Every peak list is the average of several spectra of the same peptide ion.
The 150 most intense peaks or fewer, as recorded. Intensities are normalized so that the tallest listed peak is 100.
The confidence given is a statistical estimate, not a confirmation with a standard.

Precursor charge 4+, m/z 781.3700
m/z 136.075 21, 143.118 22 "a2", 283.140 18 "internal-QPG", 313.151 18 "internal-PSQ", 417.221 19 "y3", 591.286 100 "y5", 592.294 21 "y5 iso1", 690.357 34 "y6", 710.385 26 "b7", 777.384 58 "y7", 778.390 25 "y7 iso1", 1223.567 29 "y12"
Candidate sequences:
* GILNPSQPGQSSSSSQTSGVSSSGQSVSSNQR (confidence 0.60)
* anything else (confidence 0.40)

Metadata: The sample material stems from Homo sapiens. Fragmentation: HCD.